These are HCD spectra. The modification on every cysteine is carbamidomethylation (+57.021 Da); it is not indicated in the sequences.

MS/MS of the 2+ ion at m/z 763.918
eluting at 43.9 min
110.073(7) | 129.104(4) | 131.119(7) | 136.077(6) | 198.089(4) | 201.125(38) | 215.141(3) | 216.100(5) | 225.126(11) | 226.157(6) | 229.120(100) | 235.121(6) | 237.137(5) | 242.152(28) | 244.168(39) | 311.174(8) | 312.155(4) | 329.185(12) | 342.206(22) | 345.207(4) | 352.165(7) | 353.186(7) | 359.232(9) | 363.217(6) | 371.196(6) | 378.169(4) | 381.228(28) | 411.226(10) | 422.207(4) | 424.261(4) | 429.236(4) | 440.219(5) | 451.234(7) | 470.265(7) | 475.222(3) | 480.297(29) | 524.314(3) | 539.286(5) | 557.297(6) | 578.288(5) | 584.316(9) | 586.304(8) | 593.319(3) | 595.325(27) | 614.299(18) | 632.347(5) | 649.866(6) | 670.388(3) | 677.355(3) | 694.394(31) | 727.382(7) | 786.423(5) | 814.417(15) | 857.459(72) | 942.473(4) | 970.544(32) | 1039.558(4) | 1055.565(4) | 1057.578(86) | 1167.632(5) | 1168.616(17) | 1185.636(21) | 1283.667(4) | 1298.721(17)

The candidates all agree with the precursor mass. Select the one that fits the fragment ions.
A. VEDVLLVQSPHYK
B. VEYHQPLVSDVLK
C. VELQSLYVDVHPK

Answer: C (VELQSLYVDVHPK).

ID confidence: 99%
Assigned peaks: 244.168 = y2; 381.228 = y3; 480.297 = y4; 595.325 = y5; 694.394 = y6; 857.459 = y7; 429.236 = y7++; 970.544 = y8; 1057.578 = y9; 1185.636 = y10; 593.319 = y10++; 1298.721 = y11; 649.866 = y11++; 229.120 = b2; 342.206 = b3; 470.265 = b4; 557.297 = b5; 670.388 = b6; 1283.667 = b11; 129.104 = y1-H2O; 226.157 = y2-H2O; 363.217 = y3-H2O; 1039.558 = y9-H2O; 1167.632 = y10-H2O; 1168.616 = y10-NH3; 584.316 = y10-H2O++; 539.286 = b5-H2O; 201.125 = a2; 198.089 = QS-H2O internal; 216.100 = QS internal; 235.121 = HP internal; 237.137 = VH internal; 242.152 = LQ internal; 311.174 = LQS-H2O internal; 329.185 = LQS internal; 352.165 = DVH internal; 353.186 = ELQ-H2O internal; 371.196 = ELQ internal; 378.169 = YVD internal; 451.234 = VDVH internal; 110.073 = H immonium; 136.077 = Y immonium